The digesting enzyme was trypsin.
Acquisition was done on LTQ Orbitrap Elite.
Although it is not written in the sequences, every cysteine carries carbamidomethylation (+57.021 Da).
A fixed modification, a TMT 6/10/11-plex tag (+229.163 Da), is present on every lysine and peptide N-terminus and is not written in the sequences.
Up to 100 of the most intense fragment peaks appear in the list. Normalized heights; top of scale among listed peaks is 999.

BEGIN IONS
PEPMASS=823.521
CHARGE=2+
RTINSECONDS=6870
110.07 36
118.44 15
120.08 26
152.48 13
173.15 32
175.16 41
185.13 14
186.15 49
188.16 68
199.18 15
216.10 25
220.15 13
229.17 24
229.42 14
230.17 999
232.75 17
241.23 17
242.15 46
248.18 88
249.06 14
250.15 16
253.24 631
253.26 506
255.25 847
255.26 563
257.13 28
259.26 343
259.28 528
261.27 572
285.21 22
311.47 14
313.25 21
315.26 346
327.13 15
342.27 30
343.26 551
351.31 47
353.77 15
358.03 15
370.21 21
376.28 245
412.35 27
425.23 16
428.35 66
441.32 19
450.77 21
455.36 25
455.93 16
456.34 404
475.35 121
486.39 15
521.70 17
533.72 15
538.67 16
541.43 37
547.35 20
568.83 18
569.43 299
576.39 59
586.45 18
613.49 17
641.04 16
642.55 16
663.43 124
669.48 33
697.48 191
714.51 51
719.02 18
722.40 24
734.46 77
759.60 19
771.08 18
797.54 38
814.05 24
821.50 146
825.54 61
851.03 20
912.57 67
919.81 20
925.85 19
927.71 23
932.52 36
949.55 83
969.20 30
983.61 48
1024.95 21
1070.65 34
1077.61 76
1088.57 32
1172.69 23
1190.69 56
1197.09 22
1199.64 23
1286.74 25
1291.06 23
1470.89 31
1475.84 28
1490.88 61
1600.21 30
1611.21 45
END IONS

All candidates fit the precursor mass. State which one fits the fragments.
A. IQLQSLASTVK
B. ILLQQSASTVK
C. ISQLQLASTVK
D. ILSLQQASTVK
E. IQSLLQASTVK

Option B, ILLQQSASTVK.

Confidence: confident
Ion assignments: y1 = 376.28, y2 = 475.35, y3 = 576.39, y4 = 663.43, y5 = 734.46, y6 = 821.50, y7 = 949.55, y8 = 1077.61, b1 = 343.26, b2 = 456.34, b3 = 569.43, b4 = 697.48, b5 = 825.54, b6 = 912.57, b7 = 983.61, b8 = 1070.65, y7-NH3 = 932.52, y9-H2O = 1172.69, a1 = 315.26, a2 = 428.35, a3 = 541.43, a5 = 797.54, int LQQ = 370.21, tag ion = 230.17